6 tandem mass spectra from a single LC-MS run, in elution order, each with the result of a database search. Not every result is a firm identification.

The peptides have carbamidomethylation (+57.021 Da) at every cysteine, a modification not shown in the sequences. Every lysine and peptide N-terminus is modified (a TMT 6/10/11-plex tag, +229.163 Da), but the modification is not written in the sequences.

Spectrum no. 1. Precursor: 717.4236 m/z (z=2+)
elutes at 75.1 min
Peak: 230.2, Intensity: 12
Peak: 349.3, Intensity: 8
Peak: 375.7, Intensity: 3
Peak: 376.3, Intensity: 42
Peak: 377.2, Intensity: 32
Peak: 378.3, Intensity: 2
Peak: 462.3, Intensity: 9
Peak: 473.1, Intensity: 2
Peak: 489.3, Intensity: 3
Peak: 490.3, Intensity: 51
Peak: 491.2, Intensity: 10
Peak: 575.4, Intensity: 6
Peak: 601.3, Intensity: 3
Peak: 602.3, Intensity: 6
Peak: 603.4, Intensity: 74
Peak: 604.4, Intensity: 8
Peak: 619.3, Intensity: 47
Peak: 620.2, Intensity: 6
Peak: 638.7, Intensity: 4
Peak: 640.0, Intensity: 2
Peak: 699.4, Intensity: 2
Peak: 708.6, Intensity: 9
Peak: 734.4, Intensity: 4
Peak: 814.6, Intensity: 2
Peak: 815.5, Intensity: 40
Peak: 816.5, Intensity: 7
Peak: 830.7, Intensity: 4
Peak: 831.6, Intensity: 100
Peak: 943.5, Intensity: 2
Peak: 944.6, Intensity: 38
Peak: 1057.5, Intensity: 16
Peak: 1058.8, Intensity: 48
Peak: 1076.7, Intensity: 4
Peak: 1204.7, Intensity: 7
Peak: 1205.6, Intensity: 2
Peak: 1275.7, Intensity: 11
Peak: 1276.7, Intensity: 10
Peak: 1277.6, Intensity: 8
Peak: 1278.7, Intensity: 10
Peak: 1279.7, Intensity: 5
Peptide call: FILPDQDK
Est. probability: 99%
Matched peaks:
Peak: 230.2, Intensity: 12 <none>
Peak: 349.3, Intensity: 8 <a1>
Peak: 375.7, Intensity: 3 <none>
Peak: 376.3, Intensity: 42 <y1>
Peak: 377.2, Intensity: 32 <none>
Peak: 378.3, Intensity: 2 <none>
Peak: 462.3, Intensity: 9 <a2>
Peak: 473.1, Intensity: 2 <none>
Peak: 489.3, Intensity: 3 <none>
Peak: 490.3, Intensity: 51 <b2>
Peak: 491.2, Intensity: 10 <none>
Peak: 575.4, Intensity: 6 <a3>
Peak: 601.3, Intensity: 3 <y3-H2O>
Peak: 602.3, Intensity: 6 <y3-NH3>
Peak: 603.4, Intensity: 74 <b3>
Peak: 604.4, Intensity: 8 <b3 M+1>
Peak: 619.3, Intensity: 47 <y3>
Peak: 620.2, Intensity: 6 <y3 M+1>
Peak: 638.7, Intensity: 4 <none>
Peak: 640.0, Intensity: 2 <none>
Peak: 699.4, Intensity: 2 <none>
Peak: 708.6, Intensity: 9 <precursor-H2O^2+>
Peak: 734.4, Intensity: 4 <y4>
Peak: 814.6, Intensity: 2 <none>
Peak: 815.5, Intensity: 40 <b5>
Peak: 816.5, Intensity: 7 <b5 M+1>
Peak: 830.7, Intensity: 4 <none>
Peak: 831.6, Intensity: 100 <y5>
Peak: 943.5, Intensity: 2 <b6>
Peak: 944.6, Intensity: 38 <y6>
Peak: 1057.5, Intensity: 16 <y7>
Peak: 1058.8, Intensity: 48 <b7>
Peak: 1076.7, Intensity: 4 <none>
Peak: 1204.7, Intensity: 7 <none>
Peak: 1205.6, Intensity: 2 <none>
Peak: 1275.7, Intensity: 11 <none>
Peak: 1276.7, Intensity: 10 <none>
Peak: 1277.6, Intensity: 8 <none>
Peak: 1278.7, Intensity: 10 <none>
Peak: 1279.7, Intensity: 5 <none>

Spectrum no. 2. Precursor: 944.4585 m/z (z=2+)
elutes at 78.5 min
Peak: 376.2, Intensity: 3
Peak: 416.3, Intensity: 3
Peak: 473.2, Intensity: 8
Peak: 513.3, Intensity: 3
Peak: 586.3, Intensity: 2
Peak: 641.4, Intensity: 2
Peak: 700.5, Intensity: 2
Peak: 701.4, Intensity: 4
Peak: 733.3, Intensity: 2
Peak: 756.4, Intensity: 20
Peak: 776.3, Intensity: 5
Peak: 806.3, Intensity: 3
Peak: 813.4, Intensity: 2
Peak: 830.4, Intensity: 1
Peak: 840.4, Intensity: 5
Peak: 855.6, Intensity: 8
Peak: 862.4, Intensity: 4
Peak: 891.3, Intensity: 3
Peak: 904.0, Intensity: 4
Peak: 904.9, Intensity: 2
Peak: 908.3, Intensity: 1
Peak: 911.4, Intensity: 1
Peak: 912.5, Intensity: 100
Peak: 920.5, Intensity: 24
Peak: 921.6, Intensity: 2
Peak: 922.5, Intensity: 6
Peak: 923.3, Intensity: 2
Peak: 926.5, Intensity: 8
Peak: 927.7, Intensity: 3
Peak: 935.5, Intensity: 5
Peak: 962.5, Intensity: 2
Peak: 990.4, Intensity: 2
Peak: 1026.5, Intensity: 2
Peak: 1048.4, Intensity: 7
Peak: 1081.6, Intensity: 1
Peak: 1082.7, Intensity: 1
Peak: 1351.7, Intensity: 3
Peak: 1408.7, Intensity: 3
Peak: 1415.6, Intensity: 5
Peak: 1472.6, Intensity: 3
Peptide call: AGDFLEAN[Deamidated]YM[Oxidation]NLQR
Est. probability: 60%
Matched peaks:
Peak: 376.2, Intensity: 3 <none>
Peak: 416.3, Intensity: 3 <y3>
Peak: 473.2, Intensity: 8 <b3>
Peak: 513.3, Intensity: 3 <y4-NH3>
Peak: 586.3, Intensity: 2 <none>
Peak: 641.4, Intensity: 2 <none>
Peak: 700.5, Intensity: 2 <none>
Peak: 701.4, Intensity: 4 <none>
Peak: 733.3, Intensity: 2 <none>
Peak: 756.4, Intensity: 20 <none>
Peak: 776.3, Intensity: 5 <none>
Peak: 806.3, Intensity: 3 <none>
Peak: 813.4, Intensity: 2 <none>
Peak: 830.4, Intensity: 1 <none>
Peak: 840.4, Intensity: 5 <y6>
Peak: 855.6, Intensity: 8 <none>
Peak: 862.4, Intensity: 4 <b6>
Peak: 891.3, Intensity: 3 <none>
Peak: 904.0, Intensity: 4 <none>
Peak: 904.9, Intensity: 2 <none>
Peak: 908.3, Intensity: 1 <none>
Peak: 911.4, Intensity: 1 <none>
Peak: 912.5, Intensity: 100 <none>
Peak: 920.5, Intensity: 24 <none>
Peak: 921.6, Intensity: 2 <none>
Peak: 922.5, Intensity: 6 <none>
Peak: 923.3, Intensity: 2 <none>
Peak: 926.5, Intensity: 8 <none>
Peak: 927.7, Intensity: 3 <none>
Peak: 935.5, Intensity: 5 <precursor-H2O^2+>
Peak: 962.5, Intensity: 2 <none>
Peak: 990.4, Intensity: 2 <none>
Peak: 1026.5, Intensity: 2 <none>
Peak: 1048.4, Intensity: 7 <b8>
Peak: 1081.6, Intensity: 1 <none>
Peak: 1082.7, Intensity: 1 <none>
Peak: 1351.7, Intensity: 3 <none>
Peak: 1408.7, Intensity: 3 <none>
Peak: 1415.6, Intensity: 5 <y11>
Peak: 1472.6, Intensity: 3 <b11>

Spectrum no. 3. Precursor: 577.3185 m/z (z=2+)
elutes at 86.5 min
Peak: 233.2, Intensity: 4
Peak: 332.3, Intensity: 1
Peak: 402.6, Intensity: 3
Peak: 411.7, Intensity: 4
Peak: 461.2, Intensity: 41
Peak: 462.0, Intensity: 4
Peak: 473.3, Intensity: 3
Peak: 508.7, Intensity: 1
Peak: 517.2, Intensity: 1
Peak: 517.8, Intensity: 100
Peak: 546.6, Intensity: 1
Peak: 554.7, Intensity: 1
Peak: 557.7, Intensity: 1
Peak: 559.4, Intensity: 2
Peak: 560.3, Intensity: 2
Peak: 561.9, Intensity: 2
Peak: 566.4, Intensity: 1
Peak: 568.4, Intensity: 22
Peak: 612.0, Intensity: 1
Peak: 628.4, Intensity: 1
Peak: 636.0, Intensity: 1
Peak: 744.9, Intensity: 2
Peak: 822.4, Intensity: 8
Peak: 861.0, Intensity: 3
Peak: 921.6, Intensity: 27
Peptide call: DGSFSVVIT
Est. probability: 95%
Matched peaks:
Peak: 233.2, Intensity: 4 <y2>
Peak: 332.3, Intensity: 1 <y3>
Peak: 402.6, Intensity: 3 <none>
Peak: 411.7, Intensity: 4 <none>
Peak: 461.2, Intensity: 41 <a3>
Peak: 462.0, Intensity: 4 <none>
Peak: 473.3, Intensity: 3 <none>
Peak: 508.7, Intensity: 1 <none>
Peak: 517.2, Intensity: 1 <none>
Peak: 517.8, Intensity: 100 <none>
Peak: 546.6, Intensity: 1 <none>
Peak: 554.7, Intensity: 1 <none>
Peak: 557.7, Intensity: 1 <none>
Peak: 559.4, Intensity: 2 <none>
Peak: 560.3, Intensity: 2 <none>
Peak: 561.9, Intensity: 2 <none>
Peak: 566.4, Intensity: 1 <none>
Peak: 568.4, Intensity: 22 <precursor-H2O^2+>
Peak: 612.0, Intensity: 1 <none>
Peak: 628.4, Intensity: 1 <none>
Peak: 636.0, Intensity: 1 <none>
Peak: 744.9, Intensity: 2 <none>
Peak: 822.4, Intensity: 8 <b6>
Peak: 861.0, Intensity: 3 <none>
Peak: 921.6, Intensity: 27 <b7>

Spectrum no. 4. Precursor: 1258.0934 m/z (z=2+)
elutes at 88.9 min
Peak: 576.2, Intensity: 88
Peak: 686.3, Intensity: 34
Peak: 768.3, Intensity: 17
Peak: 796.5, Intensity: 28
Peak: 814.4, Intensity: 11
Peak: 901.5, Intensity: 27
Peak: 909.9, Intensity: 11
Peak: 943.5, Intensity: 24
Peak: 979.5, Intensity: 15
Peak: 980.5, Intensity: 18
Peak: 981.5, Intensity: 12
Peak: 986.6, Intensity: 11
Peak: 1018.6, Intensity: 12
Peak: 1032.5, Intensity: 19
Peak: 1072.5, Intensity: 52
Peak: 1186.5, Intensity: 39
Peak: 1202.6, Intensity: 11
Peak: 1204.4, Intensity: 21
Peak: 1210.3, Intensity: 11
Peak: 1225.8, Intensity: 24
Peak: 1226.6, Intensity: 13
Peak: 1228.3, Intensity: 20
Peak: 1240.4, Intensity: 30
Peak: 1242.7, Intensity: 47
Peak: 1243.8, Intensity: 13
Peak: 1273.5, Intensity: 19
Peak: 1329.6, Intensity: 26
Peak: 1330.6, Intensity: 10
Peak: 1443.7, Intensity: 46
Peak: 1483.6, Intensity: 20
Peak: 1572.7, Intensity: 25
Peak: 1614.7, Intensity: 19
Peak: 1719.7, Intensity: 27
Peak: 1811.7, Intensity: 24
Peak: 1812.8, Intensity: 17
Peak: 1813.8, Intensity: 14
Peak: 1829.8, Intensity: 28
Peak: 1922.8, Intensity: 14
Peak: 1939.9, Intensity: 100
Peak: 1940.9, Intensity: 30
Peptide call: SSGDGYFENSPLMSQPVWER
Est. probability: 99%
Matched peaks:
Peak: 576.2, Intensity: 88 <b4>
Peak: 686.3, Intensity: 34 <y5>
Peak: 768.3, Intensity: 17 <a6>
Peak: 796.5, Intensity: 28 <b6 or y6-H2O>
Peak: 814.4, Intensity: 11 <y6>
Peak: 901.5, Intensity: 27 <y7>
Peak: 909.9, Intensity: 11 <none>
Peak: 943.5, Intensity: 24 <b7>
Peak: 979.5, Intensity: 15 <none>
Peak: 980.5, Intensity: 18 <none>
Peak: 981.5, Intensity: 12 <none>
Peak: 986.6, Intensity: 11 <none>
Peak: 1018.6, Intensity: 12 <none>
Peak: 1032.5, Intensity: 19 <y8>
Peak: 1072.5, Intensity: 52 <b8>
Peak: 1186.5, Intensity: 39 <b9>
Peak: 1202.6, Intensity: 11 <none>
Peak: 1204.4, Intensity: 21 <none>
Peak: 1210.3, Intensity: 11 <none>
Peak: 1225.8, Intensity: 24 <none>
Peak: 1226.6, Intensity: 13 <none>
Peak: 1228.3, Intensity: 20 <none>
Peak: 1240.4, Intensity: 30 <none>
Peak: 1242.7, Intensity: 47 <y10>
Peak: 1243.8, Intensity: 13 <y10 M+1>
Peak: 1273.5, Intensity: 19 <b10>
Peak: 1329.6, Intensity: 26 <y11>
Peak: 1330.6, Intensity: 10 <y11 M+1>
Peak: 1443.7, Intensity: 46 <y12>
Peak: 1483.6, Intensity: 20 <b12>
Peak: 1572.7, Intensity: 25 <y13>
Peak: 1614.7, Intensity: 19 <b13>
Peak: 1719.7, Intensity: 27 <y14>
Peak: 1811.7, Intensity: 24 <b15-H2O>
Peak: 1812.8, Intensity: 17 <none>
Peak: 1813.8, Intensity: 14 <none>
Peak: 1829.8, Intensity: 28 <b15>
Peak: 1922.8, Intensity: 14 <y16-NH3>
Peak: 1939.9, Intensity: 100 <y16>
Peak: 1940.9, Intensity: 30 <y16 M+1>

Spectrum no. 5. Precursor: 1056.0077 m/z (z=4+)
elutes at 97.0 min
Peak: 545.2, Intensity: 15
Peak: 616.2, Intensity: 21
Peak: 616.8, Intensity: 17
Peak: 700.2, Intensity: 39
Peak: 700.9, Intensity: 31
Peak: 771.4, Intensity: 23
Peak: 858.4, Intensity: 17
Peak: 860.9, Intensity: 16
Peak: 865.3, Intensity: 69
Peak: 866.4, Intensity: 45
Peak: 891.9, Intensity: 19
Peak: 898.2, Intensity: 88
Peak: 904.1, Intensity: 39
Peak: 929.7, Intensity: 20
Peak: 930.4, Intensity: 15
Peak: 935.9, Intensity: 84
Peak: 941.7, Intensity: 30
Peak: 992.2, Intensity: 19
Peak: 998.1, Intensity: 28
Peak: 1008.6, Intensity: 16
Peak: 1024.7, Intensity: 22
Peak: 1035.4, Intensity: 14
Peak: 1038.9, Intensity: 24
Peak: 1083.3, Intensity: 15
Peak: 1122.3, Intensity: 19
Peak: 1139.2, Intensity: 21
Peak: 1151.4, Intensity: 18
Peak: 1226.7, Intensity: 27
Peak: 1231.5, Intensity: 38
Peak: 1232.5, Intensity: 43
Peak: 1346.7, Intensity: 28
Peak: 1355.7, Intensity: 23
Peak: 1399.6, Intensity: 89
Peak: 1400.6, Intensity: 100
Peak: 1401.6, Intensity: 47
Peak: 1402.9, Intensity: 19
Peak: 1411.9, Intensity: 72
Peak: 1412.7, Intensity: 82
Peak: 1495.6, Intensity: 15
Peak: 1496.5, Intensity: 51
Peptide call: LHDNQN[Deamidated]GWSGDSAPVELILSDETLPAPEFSPEPESGR
Est. probability: 40%
Other contenders: LHDN[Deamidated]QNGWSGDSAPVELILSDETLPAPEFSPEPESGR 10%
Matched peaks for the leading candidate:
Peak: 545.2, Intensity: 15 <y5>
Peak: 616.2, Intensity: 21 <y11^2+>
Peak: 616.8, Intensity: 17 <none>
Peak: 700.2, Intensity: 39 <none>
Peak: 700.9, Intensity: 31 <none>
Peak: 771.4, Intensity: 23 <y7>
Peak: 858.4, Intensity: 17 <y8>
Peak: 860.9, Intensity: 16 <none>
Peak: 865.3, Intensity: 69 <none>
Peak: 866.4, Intensity: 45 <none>
Peak: 891.9, Intensity: 19 <none>
Peak: 898.2, Intensity: 88 <none>
Peak: 904.1, Intensity: 39 <none>
Peak: 929.7, Intensity: 20 <y17^2+>
Peak: 930.4, Intensity: 15 <none>
Peak: 935.9, Intensity: 84 <none>
Peak: 941.7, Intensity: 30 <none>
Peak: 992.2, Intensity: 19 <none>
Peak: 998.1, Intensity: 28 <none>
Peak: 1008.6, Intensity: 16 <none>
Peak: 1024.7, Intensity: 22 <none>
Peak: 1035.4, Intensity: 14 <none>
Peak: 1038.9, Intensity: 24 <none>
Peak: 1083.3, Intensity: 15 <none>
Peak: 1122.3, Intensity: 19 <none>
Peak: 1139.2, Intensity: 21 <b19^2+>
Peak: 1151.4, Intensity: 18 <none>
Peak: 1226.7, Intensity: 27 <none>
Peak: 1231.5, Intensity: 38 <y11>
Peak: 1232.5, Intensity: 43 <none>
Peak: 1346.7, Intensity: 28 <none>
Peak: 1355.7, Intensity: 23 <none>
Peak: 1399.6, Intensity: 89 <y13>
Peak: 1400.6, Intensity: 100 <none>
Peak: 1401.6, Intensity: 47 <none>
Peak: 1402.9, Intensity: 19 <b24-H2O^2+>
Peak: 1411.9, Intensity: 72 <b24^2+>
Peak: 1412.7, Intensity: 82 <none>
Peak: 1495.6, Intensity: 15 <b26^2+ or y14-NH3>
Peak: 1496.5, Intensity: 51 <none>

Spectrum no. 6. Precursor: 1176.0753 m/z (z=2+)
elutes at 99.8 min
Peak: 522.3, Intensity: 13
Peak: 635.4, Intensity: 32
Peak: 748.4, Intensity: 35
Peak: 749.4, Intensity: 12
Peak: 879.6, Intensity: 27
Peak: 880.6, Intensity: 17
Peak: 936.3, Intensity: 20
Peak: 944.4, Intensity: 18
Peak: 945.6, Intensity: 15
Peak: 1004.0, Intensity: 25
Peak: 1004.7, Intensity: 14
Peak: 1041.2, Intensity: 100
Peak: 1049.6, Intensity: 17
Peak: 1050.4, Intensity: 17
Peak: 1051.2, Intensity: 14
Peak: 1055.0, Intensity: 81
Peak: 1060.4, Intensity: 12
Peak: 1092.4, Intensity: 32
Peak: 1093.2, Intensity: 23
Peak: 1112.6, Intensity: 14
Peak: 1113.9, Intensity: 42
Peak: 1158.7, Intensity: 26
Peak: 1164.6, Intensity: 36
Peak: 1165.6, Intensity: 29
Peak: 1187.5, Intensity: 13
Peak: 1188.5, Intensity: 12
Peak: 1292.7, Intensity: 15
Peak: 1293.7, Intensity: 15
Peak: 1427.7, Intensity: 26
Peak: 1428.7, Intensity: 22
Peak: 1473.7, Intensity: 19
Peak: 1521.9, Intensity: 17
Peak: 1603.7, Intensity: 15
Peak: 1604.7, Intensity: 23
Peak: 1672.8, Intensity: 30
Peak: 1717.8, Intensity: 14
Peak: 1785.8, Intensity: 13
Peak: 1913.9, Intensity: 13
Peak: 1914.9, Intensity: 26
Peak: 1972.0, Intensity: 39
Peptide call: EYLIMGLDGATYDLEGHPQ
Est. probability: 99%
Matched peaks:
Peak: 522.3, Intensity: 13 <b2>
Peak: 635.4, Intensity: 32 <b3>
Peak: 748.4, Intensity: 35 <b4>
Peak: 749.4, Intensity: 12 <b4 M+1>
Peak: 879.6, Intensity: 27 <b5>
Peak: 880.6, Intensity: 17 <b5 M+1>
Peak: 936.3, Intensity: 20 <b6>
Peak: 944.4, Intensity: 18 <none>
Peak: 945.6, Intensity: 15 <none>
Peak: 1004.0, Intensity: 25 <none>
Peak: 1004.7, Intensity: 14 <none>
Peak: 1041.2, Intensity: 100 <none>
Peak: 1049.6, Intensity: 17 <b7>
Peak: 1050.4, Intensity: 17 <none>
Peak: 1051.2, Intensity: 14 <none>
Peak: 1055.0, Intensity: 81 <b17^2+>
Peak: 1060.4, Intensity: 12 <none>
Peak: 1092.4, Intensity: 32 <none>
Peak: 1093.2, Intensity: 23 <none>
Peak: 1112.6, Intensity: 14 <y10-H2O>
Peak: 1113.9, Intensity: 42 <none>
Peak: 1158.7, Intensity: 26 <none>
Peak: 1164.6, Intensity: 36 <b8>
Peak: 1165.6, Intensity: 29 <b8 M+1>
Peak: 1187.5, Intensity: 13 <y11>
Peak: 1188.5, Intensity: 12 <y11 M+1>
Peak: 1292.7, Intensity: 15 <b10>
Peak: 1293.7, Intensity: 15 <none>
Peak: 1427.7, Intensity: 26 <none>
Peak: 1428.7, Intensity: 22 <none>
Peak: 1473.7, Intensity: 19 <none>
Peak: 1521.9, Intensity: 17 <none>
Peak: 1603.7, Intensity: 15 <y15>
Peak: 1604.7, Intensity: 23 <none>
Peak: 1672.8, Intensity: 30 <none>
Peak: 1717.8, Intensity: 14 <none>
Peak: 1785.8, Intensity: 13 <none>
Peak: 1913.9, Intensity: 13 <b15>
Peak: 1914.9, Intensity: 26 <none>
Peak: 1972.0, Intensity: 39 <none>

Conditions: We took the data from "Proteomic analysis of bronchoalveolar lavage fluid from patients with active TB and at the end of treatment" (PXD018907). The sample is from Homo sapiens. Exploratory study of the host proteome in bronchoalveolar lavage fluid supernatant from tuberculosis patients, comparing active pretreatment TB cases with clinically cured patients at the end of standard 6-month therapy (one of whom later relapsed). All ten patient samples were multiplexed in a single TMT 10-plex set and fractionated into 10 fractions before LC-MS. The sample: material: bronchoalveolar lavage fluid supernatant; mixed groups: active TB pretreatment and end of treatment in one TMT set; extract: albumin and IgG depleted, C18 StageTip fractionated peptides; fraction: fraction 3. Proteins were cut into peptides with trypsin. Fragmentation was carried out by CID, with Orbitrap Fusion Lumos as the instrument. Fragments were measured at unit resolution, so match them within 0.5 m/z.